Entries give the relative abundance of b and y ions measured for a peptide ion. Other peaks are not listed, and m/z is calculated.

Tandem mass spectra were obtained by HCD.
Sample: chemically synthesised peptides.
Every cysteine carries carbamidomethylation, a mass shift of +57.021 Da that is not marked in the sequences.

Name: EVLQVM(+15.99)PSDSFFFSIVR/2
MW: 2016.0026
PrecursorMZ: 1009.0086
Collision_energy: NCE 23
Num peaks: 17
175.119 4 y1
229.118 3 b2
274.187 3 y2
470.261 19 b4
474.303 9 y4
569.329 25 b5
621.372 7 y5
651.330 4 y11++
716.365 52 b6
724.848 3 y12++
774.382 10 y13++
838.411 30 y14++
894.953 34 y15++
1117.568 4 y9
1301.652 100 y11
1448.688 39 y12
1547.756 15 y13

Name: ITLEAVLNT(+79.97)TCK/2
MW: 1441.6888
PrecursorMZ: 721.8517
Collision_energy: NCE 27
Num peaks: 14
147.113 45 y1
215.139 67 b2
307.143 16 y2
457.266 20 b4
528.303 20 b5
614.786 37 y10++
627.371 43 b6
703.248 50 y5
816.332 100 y6
915.401 68 y7
986.438 100 y8
1115.480 57 y9
1228.564 66 y10
1296.591 22 b11

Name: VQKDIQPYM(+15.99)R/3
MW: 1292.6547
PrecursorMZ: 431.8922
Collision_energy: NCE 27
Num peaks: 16
175.119 5 y1
228.134 9 b2
291.639 18 y4++
292.674 2 b5++
322.154 3 y2
356.703 3 b6++
405.229 13 b7++
471.256 7 b4
533.771 15 y8++
582.270 100 y4
584.340 9 b5
597.800 6 y9++
710.329 4 y5
712.399 3 b6
823.413 2 y6
938.440 4 y7

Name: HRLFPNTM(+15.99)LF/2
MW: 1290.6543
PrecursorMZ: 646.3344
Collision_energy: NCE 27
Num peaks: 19
166.086 9 y1
279.170 16 y2
294.167 7 b2
383.211 4 b6++
407.251 6 b3
426.206 6 y3
433.735 38 b7++
507.253 100 b8++
527.253 3 y4
554.320 59 b4
563.795 39 b9++
651.373 3 b5
738.349 27 y6
765.415 15 b6
866.463 11 b7
885.417 3 y7
1013.499 25 b8
1126.583 4 b9
1154.603 2 y9

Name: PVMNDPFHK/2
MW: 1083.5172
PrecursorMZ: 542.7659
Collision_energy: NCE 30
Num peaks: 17
147.113 11 y1
197.128 52 b2
284.172 19 y2
328.169 6 b3
431.240 1 y3
442.212 4 b4
444.705 4 y7++
469.713 4 b8++
494.239 6 y8++
528.293 70 y4
557.239 28 b5
643.320 6 y5
757.363 25 y6
801.360 7 b7
888.403 100 y7
938.419 6 b8
987.472 30 y8

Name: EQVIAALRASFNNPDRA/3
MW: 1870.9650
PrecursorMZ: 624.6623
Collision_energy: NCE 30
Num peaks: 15
246.156 6 y2
258.108 18 b2
357.177 8 b3
458.236 4 y4
572.279 2 y5
574.284 3 y10++
630.826 12 y11++
666.344 39 y12++
686.322 2 y6
701.863 100 y13++
758.405 76 y14++
807.939 57 y15++
833.390 2 y7
920.422 2 y8
991.459 2 y9

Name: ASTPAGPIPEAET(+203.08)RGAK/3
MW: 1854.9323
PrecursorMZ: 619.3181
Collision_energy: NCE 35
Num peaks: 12
147.113 7 y1
159.076 9 b2
581.291 21 y9++
714.870 10 y12++
735.400 3 y5
750.389 10 y13++
798.915 14 y14++
864.442 7 y6
935.479 13 y7
1064.522 4 y8
1161.575 100 y9
1371.711 2 y11

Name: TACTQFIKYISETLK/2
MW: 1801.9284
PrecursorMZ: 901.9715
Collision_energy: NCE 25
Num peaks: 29
147.113 29 y1
173.092 15 b2
260.197 35 y2
333.123 21 b3
361.245 40 y3
434.170 8 b4
490.287 21 y4
562.229 25 b5
577.319 50 y5
685.390 15 y11++
690.403 29 y6
709.297 27 b6
735.914 25 y12++
772.377 17 b13++
815.929 100 y13++
822.381 29 b7
851.448 27 y14++
853.467 65 y7
950.476 8 b8
981.562 65 y8
1094.646 54 y9
1113.540 27 b9
1226.624 31 b10
1241.714 52 y10
1369.773 25 y11
1442.698 12 b12
1470.820 27 y12
1543.746 10 b13
1656.830 8 b14

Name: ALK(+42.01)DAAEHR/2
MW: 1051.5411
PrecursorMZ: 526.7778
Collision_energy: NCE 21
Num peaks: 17
175.119 10 y1
185.128 16 b2
312.178 19 y2
355.234 40 b3
371.193 1 b7++
434.717 100 y7++
441.220 13 y3
470.261 14 b4
491.259 27 y8++
512.258 19 y4
541.298 8 b5
583.295 27 y5
612.335 5 b6
698.322 67 y6
741.378 5 b7
868.427 32 y7
878.437 7 b8

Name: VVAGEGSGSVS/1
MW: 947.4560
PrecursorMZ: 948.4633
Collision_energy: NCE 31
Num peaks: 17
199.144 100 b2
205.118 32 y2
270.181 52 b3
292.150 14 y3
327.203 43 b4
349.172 16 y4
436.204 18 y5
456.245 84 b5
493.225 77 y6
513.267 50 b6
600.299 50 b7
622.268 23 y7
657.320 50 b8
679.289 66 y8
744.352 93 b9
750.326 89 y9
843.421 23 b10

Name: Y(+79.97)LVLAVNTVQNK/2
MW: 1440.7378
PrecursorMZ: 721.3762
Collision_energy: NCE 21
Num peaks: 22
147.113 3 y1
261.156 11 y2
357.121 37 b2
389.214 18 y3
456.189 89 b3
488.283 7 y4
493.785 2 y9++
543.319 16 y10++
569.273 46 b4
589.330 10 y5
640.311 46 b5
703.373 68 y6
739.379 39 b6
802.442 64 y7
853.422 4 b7
873.479 100 y8
954.470 4 b8
986.563 85 y9
1053.538 7 b9
1085.631 18 y10
1181.597 5 b10
1295.640 2 b11